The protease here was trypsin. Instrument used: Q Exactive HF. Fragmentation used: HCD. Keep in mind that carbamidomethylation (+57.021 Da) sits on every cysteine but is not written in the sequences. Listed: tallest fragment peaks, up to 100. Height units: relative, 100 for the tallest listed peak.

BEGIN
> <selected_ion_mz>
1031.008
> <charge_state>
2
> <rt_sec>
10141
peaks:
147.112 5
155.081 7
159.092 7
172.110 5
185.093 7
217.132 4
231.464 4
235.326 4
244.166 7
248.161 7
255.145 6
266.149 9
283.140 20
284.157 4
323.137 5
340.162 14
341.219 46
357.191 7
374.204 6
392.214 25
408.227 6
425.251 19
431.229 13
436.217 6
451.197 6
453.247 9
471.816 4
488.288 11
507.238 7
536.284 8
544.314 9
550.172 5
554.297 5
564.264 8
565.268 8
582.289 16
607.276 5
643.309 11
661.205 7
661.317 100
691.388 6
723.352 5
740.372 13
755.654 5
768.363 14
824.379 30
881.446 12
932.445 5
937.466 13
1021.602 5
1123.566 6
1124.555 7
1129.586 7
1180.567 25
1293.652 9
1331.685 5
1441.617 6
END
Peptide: PGQGLEWIGWIYPGDGSTK
Posterior probability: 0.99
Next best: none
Mods: none
Calculated monoisotopic mass: 2060.0003 Da
Order not fixed by the main ion series: P1-G2, G9-W10, G16-S17
Identified fragments:
m/z 661.317: y7+
m/z 824.379: y8+
m/z 392.214: y4+
m/z 1180.567: y11+
m/z 283.140: b3+
m/z 425.251: a5+
m/z 582.289: b6+
m/z 768.363: b7+
m/z 340.162: b4+
m/z 937.466: y9+
m/z 431.229: int. IYPG
m/z 740.372: y13++
m/z 881.446: b8+
m/z 643.309: y7-H2O+
m/z 1293.652: y12+
m/z 453.247: b5+
m/z 565.268: b6-NH3+
m/z 564.264: y6+
m/z 248.161: y2+
m/z 1124.555: b10+
m/z 507.238: y5+
m/z 357.191: int. WIG
m/z 159.092: imm(W)
m/z 155.081: b2+
m/z 374.204: y4-H2O+
m/z 255.145: a3+
m/z 436.217: b5-NH3+
m/z 323.137: b4-NH3+
m/z 554.297: a6+
m/z 147.112: y1+